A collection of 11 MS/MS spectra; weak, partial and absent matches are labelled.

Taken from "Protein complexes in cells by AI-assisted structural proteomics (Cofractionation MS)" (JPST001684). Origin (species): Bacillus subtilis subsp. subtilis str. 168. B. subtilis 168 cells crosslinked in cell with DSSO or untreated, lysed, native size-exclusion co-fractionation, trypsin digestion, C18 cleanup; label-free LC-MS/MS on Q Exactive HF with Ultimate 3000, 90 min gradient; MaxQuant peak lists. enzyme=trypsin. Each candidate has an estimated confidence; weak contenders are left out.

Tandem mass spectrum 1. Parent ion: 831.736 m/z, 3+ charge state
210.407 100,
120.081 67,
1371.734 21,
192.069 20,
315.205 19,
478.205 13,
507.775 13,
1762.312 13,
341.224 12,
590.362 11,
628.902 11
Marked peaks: {"315.21": "y3", "1371.73": "y14", "120.08": "imm. F"}
Best candidate: GLFSNEAGMGSAPNAAATAHVSHPAK
Estimated confidence: 60%
Next best: -
Neutral mass: 2492.186 Da

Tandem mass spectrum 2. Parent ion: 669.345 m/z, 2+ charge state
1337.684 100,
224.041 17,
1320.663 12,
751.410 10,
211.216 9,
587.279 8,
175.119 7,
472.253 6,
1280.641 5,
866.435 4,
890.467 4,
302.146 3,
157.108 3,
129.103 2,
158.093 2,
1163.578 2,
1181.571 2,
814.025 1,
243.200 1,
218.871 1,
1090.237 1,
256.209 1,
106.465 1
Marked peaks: {"175.12": "y1", "751.41": "y7", "866.44": "y8", "1181.57": "y11", "472.25": "b4", "587.28": "b5", "1163.58": "b11", "157.11": "y1-H2O", "158.09": "y1-NH3", "302.15": "y3-NH3", "1337.68": "parent"}
Best candidate: RSLDDGYLVGSR
Estimated confidence: 90%
Next best: -
PTMs: none
From protein: DNA polymerase III PolC-type (polC, P13267)
Neutral mass: 1336.675 Da

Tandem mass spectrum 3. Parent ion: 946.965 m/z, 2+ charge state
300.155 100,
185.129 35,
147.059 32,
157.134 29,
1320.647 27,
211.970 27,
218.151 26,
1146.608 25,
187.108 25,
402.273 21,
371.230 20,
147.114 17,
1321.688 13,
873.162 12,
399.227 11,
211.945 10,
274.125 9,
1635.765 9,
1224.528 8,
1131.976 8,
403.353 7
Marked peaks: {"147.11": "y1", "218.15": "y2", "402.27": "y4", "1146.61": "y11", "1320.65": "y12", "185.13": "b2", "300.16": "b3", "399.23": "b4", "157.13": "a2", "371.23": "a4"}
Best candidate: ALDVC[+71.0371]C[+71.0371]GTADWTIALAK
Estimated confidence: 90%
Next best: -
From protein: Demethylmenaquinone methyltransferase (menG, P31113)
Neutral mass: 1891.915 Da

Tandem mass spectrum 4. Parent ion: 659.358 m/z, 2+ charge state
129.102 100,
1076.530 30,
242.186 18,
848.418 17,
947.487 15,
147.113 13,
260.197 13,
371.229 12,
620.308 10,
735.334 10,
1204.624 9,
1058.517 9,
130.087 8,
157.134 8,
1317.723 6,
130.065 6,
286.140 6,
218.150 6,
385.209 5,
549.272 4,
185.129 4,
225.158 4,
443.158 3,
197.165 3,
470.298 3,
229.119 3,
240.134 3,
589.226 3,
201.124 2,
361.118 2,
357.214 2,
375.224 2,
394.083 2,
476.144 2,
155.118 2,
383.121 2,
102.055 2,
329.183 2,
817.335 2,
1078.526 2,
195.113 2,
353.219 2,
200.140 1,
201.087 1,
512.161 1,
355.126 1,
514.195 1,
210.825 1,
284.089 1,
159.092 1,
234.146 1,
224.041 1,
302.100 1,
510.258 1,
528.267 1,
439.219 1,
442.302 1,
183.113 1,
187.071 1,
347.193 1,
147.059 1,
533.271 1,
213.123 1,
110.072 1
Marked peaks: {"147.11": "y1", "260.20": "y2", "375.22": "y3", "549.27": "y4", "620.31": "y5", "735.33": "y6", "848.42": "y7", "947.49": "y8", "1076.53": "y9", "1204.62": "y10", "242.19": "b2", "371.23": "b3", "470.30": "b4", "1058.52": "b9", "129.10": "y1-H2O", "130.09": "y1-NH3", "357.21": "y3-H2O", "225.16": "b2-NH3", "353.22": "b3-H2O", "442.30": "a4", "187.07": "int. DA", "201.12": "int. EV-CO", "229.12": "int. EV", "361.12": "int. DAC[+71.0371]", "476.14": "int. DAC[+71.0371]D", "102.06": "imm. E"}
Best candidate: LKEVLDAC[+71.0371]DIK
Estimated confidence: 90%
Next best: -
From protein: Malonyl CoA-acyl carrier protein transacylase (fabD, P71019)
Neutral mass: 1316.701 Da

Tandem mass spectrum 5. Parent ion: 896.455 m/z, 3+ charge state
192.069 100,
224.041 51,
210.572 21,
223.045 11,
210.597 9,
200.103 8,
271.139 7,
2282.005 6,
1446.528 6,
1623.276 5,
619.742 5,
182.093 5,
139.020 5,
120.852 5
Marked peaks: {"200.10": "b2", "271.14": "b3", "182.09": "b2-H2O"}
Best candidate: QAAAPLSNIDKITVVDTGGSGESSGANK
Estimated confidence: 60%
Next best: -
Neutral mass: 2686.343 Da

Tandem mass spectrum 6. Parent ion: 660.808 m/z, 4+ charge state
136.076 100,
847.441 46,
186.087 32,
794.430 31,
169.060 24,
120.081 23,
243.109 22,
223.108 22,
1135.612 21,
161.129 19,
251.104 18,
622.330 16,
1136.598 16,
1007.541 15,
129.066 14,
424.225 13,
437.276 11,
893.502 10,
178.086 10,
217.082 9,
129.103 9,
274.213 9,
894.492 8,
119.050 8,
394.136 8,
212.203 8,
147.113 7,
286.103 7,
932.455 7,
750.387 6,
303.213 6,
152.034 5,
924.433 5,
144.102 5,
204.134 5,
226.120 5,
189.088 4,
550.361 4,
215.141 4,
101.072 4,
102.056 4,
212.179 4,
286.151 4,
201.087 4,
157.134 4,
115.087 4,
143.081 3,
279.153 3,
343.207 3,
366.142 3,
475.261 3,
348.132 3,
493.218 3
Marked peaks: {"147.11": "y1", "303.21": "y2", "475.26": "y4", "622.33": "y5", "750.39": "y6", "847.44": "y7", "424.23": "y7(2+)", "932.46": "y17(2+)", "251.10": "b2", "129.10": "y1-H2O", "223.11": "a2", "115.09": "int. AA-CO", "143.08": "int. AA", "186.09": "int. AN", "189.09": "int. ST", "217.08": "int. SE", "226.12": "int. PQ", "101.07": "imm. Q", "102.06": "imm. E", "120.08": "imm. F", "136.08": "imm. Y"}
Best candidate: YSSEFYGPFRDAANSTPQFGDRK
Estimated confidence: 90%
Next best: -
PTMs: none
From protein: Delta-aminolevulinic acid dehydratase (hemB, P30950)
Neutral mass: 2639.203 Da

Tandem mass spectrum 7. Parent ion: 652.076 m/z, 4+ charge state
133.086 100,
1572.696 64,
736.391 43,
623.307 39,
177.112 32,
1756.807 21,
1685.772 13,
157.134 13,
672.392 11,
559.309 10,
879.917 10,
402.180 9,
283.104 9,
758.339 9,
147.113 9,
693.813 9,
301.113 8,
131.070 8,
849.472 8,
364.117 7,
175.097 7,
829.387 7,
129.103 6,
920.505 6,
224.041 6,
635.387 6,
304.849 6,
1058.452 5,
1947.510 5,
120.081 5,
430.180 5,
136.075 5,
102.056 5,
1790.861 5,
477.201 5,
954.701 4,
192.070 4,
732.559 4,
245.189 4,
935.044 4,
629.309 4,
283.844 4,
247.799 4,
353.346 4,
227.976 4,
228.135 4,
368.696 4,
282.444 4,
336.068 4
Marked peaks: {"147.11": "y1", "623.31": "y5", "736.39": "y6", "368.70": "y6(2+)", "849.47": "y7", "920.51": "y8", "1058.45": "b8", "693.81": "b11(2+)", "758.34": "b12(2+)", "1572.70": "b13", "1685.77": "b14", "1756.81": "b15", "129.10": "y1-H2O", "559.31": "y5-CH4SO", "672.39": "y6-CH4SO", "228.14": "int. LN", "283.10": "int. NEG-H2O", "301.11": "int. NEG", "364.12": "int. SEM(ox)", "477.20": "int. LSEM(ox)", "102.06": "imm. E", "120.08": "imm. F"}
Best candidate: TEEERFHETLNEGLAILSEM(ox)IK
Estimated confidence: 90%
Next best: -
PTMs: oxidation on M20
From protein: Alanine--tRNA ligase (alaS, O34526)
Neutral mass: 2604.275 Da

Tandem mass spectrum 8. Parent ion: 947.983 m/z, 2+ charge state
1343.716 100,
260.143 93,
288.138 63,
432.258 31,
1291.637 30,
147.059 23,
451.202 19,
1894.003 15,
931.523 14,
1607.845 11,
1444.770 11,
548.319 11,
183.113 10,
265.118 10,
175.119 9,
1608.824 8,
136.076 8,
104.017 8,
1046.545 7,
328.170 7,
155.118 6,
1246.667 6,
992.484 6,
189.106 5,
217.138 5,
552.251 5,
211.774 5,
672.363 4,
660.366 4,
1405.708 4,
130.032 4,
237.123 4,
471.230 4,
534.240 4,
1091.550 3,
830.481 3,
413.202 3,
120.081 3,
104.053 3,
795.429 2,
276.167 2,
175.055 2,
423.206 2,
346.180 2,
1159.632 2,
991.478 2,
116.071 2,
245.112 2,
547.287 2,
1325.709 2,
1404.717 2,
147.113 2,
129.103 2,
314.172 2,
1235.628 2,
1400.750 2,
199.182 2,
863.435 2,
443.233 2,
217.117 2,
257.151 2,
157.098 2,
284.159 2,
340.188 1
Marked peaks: {"175.12": "y1", "276.17": "y2", "432.26": "y4", "547.29": "y5", "660.37": "y6", "830.48": "y8", "931.52": "y9", "1046.55": "y10", "1159.63": "y11", "1246.67": "y12", "1343.72": "y13", "672.36": "y13(2+)", "1444.77": "y14", "1607.85": "y15", "288.14": "b2", "451.20": "b3", "552.25": "b4", "1325.71": "y13-H2O", "534.24": "b4-H2O", "147.06": "a1", "260.14": "a2", "423.21": "a3", "129.10": "int. GV-CO", "157.10": "int. GV", "237.12": "int. YT-CO", "265.12": "int. YT", "413.20": "int. PSLD", "136.08": "imm. Y"}
Best candidate: C[+71.0371]IYTPSLDTGILDGVTR
Estimated confidence: 90%
Next best: -
From protein: Aminodeoxychorismate lyase (pabC, P28821)
Neutral mass: 1893.951 Da

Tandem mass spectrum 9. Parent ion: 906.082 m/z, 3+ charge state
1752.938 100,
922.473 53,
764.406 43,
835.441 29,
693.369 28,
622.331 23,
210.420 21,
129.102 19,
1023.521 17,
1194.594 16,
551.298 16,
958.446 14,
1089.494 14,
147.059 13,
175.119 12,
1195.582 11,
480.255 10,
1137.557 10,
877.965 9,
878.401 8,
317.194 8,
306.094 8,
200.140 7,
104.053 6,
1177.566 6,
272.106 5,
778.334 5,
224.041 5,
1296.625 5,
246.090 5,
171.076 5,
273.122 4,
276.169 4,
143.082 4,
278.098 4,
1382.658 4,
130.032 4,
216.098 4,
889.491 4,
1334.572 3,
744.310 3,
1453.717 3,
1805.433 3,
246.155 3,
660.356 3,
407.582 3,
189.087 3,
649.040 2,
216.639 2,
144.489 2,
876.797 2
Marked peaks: {"175.12": "y1", "246.16": "y2", "317.19": "y3", "480.26": "y4", "551.30": "y5", "622.33": "y6", "693.37": "y7", "764.41": "y8", "835.44": "y9", "922.47": "y10", "1023.52": "y11", "1137.56": "y12", "1194.59": "y13", "1382.66": "y15", "1453.72": "y16", "200.14": "b2", "744.31": "b7", "958.45": "b9", "1089.49": "b10", "1334.57": "b12", "1177.57": "y13-NH3", "143.08": "int. AA", "171.08": "int. ST-H2O", "189.09": "int. ST", "216.10": "int. NT", "246.09": "int. C[+71.0371]A", "278.10": "int. MC[+71.0371]-CO", "306.09": "int. MC[+71.0371]", "104.05": "imm. M"}
Best candidate: AKEEGNDTIMC[+71.0371]ASTGNTSAAAAAYAAR
Estimated confidence: 90%
Next best: -
From protein: Threonine synthase (thrC, P04990)
Neutral mass: 2715.224 Da

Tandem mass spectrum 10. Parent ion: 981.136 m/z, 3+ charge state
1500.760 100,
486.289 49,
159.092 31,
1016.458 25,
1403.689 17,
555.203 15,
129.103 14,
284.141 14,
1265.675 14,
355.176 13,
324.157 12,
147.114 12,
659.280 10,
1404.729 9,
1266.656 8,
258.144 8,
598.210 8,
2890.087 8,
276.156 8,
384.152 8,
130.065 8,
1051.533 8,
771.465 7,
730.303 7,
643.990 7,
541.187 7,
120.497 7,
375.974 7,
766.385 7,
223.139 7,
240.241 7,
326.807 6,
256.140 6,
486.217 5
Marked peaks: {"147.11": "y1", "276.16": "y2", "486.29": "y4", "771.47": "y7", "1403.69": "y13", "1500.76": "y14", "659.28": "b6", "129.10": "y1-H2O", "258.14": "y2-H2O", "284.14": "int. PW", "324.16": "int. PPE", "355.18": "int. PWA", "159.09": "imm. W"}
Best candidate: ANEC[+71.0371]GILEDPWAAPPEGAYDLTAPLEK
Estimated confidence: 90%
Next best: -
From protein: Argininosuccinate synthase (argG, O34347)
Neutral mass: 2940.386 Da

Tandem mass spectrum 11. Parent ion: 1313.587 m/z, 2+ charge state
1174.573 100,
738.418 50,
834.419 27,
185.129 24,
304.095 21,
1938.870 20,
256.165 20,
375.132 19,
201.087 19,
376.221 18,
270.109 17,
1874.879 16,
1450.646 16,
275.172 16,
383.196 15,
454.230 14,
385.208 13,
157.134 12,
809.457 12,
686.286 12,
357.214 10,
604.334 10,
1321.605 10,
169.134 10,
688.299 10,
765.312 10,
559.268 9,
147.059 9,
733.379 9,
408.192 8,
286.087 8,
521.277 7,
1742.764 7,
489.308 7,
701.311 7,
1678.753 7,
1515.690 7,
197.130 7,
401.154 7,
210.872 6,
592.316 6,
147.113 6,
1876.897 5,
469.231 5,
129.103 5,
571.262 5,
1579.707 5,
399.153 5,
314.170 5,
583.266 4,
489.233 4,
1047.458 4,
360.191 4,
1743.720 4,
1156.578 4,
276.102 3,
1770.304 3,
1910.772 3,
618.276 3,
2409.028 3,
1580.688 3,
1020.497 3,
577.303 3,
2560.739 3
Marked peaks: {"147.11": "y1", "275.17": "y3", "376.22": "y4", "489.31": "y5", "604.33": "y6", "733.38": "y7", "834.42": "y8", "1020.50": "y9", "1174.57": "y11", "1321.61": "y12", "1450.65": "y13", "1579.71": "y14", "1742.76": "y15", "1938.87": "y17", "185.13": "b2", "256.17": "b3", "385.21": "b4", "688.30": "b6", "2409.03": "b21", "129.10": "y1-H2O", "1156.58": "y11-H2O", "1515.69": "y14-CH4SO", "1678.75": "y15-CH4SO", "1874.88": "y17-CH4SO", "157.13": "a2", "357.21": "a4", "169.13": "int. PV-CO", "197.13": "int. PV", "201.09": "int. AE", "276.10": "int. EC[+71.0371]-CO", "286.09": "int. EC[+71.0371]-H2O", "304.10": "int. EC[+71.0371]", "314.17": "int. LAE", "360.19": "int. PVY", "375.13": "int. AEC[+71.0371]", "489.23": "int. EPVY", "618.28": "int. PVYEE", "765.31": "int. PVYEEM[+15.9949]"}
Best candidate: ALAEC[+71.0371]EPVYEEM[+15.9949]PGWTEDITGAK
Estimated confidence: 90%
Next best: -
From protein: Adenylosuccinate synthetase (purA, P29726)
Neutral mass: 2625.159 Da